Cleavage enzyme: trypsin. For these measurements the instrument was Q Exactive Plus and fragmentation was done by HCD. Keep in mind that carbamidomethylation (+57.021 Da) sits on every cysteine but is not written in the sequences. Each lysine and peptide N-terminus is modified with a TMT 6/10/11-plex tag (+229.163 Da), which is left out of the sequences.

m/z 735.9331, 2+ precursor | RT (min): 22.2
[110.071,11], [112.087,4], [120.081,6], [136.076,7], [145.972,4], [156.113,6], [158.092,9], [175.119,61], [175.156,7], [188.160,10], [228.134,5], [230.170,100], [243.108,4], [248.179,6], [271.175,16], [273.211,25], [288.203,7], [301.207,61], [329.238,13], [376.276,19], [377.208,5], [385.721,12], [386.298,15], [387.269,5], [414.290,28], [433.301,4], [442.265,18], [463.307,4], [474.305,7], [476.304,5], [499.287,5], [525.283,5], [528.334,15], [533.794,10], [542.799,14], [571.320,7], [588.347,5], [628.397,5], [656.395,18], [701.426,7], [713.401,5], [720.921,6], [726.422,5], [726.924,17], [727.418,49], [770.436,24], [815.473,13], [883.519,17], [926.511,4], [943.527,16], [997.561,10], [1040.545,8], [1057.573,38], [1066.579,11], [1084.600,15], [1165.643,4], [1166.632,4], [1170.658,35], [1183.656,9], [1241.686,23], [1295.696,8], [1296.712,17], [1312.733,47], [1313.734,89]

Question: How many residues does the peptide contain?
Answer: 11 residues long.

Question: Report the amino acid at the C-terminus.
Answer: Arginine [R].

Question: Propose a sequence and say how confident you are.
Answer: AINQNLNSVLR
P(correct): 99%

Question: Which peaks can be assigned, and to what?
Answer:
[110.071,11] [none], [112.087,4] [immonium R-NH3], [120.081,6] [none], [136.076,7] [none], [145.972,4] [none], [156.113,6] [none], [158.092,9] [y1-NH3], [175.119,61] [y1], [175.156,7] [none], [188.160,10] [none], [228.134,5] [int IN], [230.170,100] [cleaved tag], [243.108,4] [int NQ], [248.179,6] [none], [271.175,16] [y2-NH3], [273.211,25] [a1], [288.203,7] [y2], [301.207,61] [b1], [329.238,13] [none], [376.276,19] [none], [377.208,5] [none], [385.721,12] [none], [386.298,15] [a2], [387.269,5] [y3], [414.290,28] [b2], [433.301,4] [none], [442.265,18] [none], [463.307,4] [none], [474.305,7] [y4], [476.304,5] [none], [499.287,5] [none], [525.283,5] [none], [528.334,15] [b3], [533.794,10] [none], [542.799,14] [none], [571.320,7] [y5-NH3], [588.347,5] [y5], [628.397,5] [a4], [656.395,18] [b4], [701.426,7] [y6], [713.401,5] [none], [720.921,6] [none], [726.422,5] [none], [726.924,17] [precursor-H2O++], [727.418,49] [precursor-NH3++], [770.436,24] [b5], [815.473,13] [y7], [883.519,17] [b6], [926.511,4] [y8-NH3], [943.527,16] [y8], [997.561,10] [b7], [1040.545,8] [y9-NH3], [1057.573,38] [y9], [1066.579,11] [b8-H2O], [1084.600,15] [b8], [1165.643,4] [b9-H2O], [1166.632,4] [b9-NH3], [1170.658,35] [y10], [1183.656,9] [b9], [1241.686,23] [none], [1295.696,8] [none], [1296.712,17] [none], [1312.733,47] [none], [1313.734,89] [none]

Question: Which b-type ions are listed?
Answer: b1, b2, b3, b4, b5, b6, b7, b8 and b9.

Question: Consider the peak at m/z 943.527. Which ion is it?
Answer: The identity of the m/z 943.527 peak is y8: the last 8 residues (QNLNSVLR), charge 1+.

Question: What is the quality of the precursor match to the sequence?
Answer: The calculated value is m/z 735.9331, and the resulting error is 0.0 ppm.

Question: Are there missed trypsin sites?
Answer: No.